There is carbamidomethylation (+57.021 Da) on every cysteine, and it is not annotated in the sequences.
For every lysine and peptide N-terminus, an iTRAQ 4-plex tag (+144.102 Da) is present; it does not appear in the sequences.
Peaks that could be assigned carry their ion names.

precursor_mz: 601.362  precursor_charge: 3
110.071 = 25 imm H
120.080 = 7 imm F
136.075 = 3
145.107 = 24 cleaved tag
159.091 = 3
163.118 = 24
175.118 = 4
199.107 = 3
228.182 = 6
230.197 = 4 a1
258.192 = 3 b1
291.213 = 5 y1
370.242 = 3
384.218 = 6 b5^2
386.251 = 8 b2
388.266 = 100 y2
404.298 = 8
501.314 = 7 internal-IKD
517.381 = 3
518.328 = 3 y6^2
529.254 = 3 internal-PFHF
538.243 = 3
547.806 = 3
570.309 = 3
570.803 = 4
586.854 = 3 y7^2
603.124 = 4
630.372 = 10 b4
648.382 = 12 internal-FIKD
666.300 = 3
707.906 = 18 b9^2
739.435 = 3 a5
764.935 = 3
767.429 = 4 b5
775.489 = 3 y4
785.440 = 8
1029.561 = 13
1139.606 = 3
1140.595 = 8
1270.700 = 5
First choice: IQPFHFIKDPK (99%)
Chemical formula: C79[13C]9H136N19[15N]3O18
Calculated mass: 1801.0616 Da
Explained intensity: 68%
Protein's organism: Homo sapiens
Order not fixed by the main ion series: P3-F4, F6-I7, K8-D9

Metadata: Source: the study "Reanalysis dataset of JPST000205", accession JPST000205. Origin (species): Homo sapiens. Quantitative proteomics comparing a metastatic clone of the colorectal cancer cell line HCT116 with its non-metastatic parent clone. Samples were iTRAQ 4-plex labelled (metastatic: 116/117. Sample details: strain: HCT116; material: cells; health: colorectal cancer; itraq mix: metastatic clone (116, 117) vs non-metastatic parent clone (114, 115). Proteins were cut into peptides with trypsin. Measurements were performed with LTQ Orbitrap Velos as the instrument.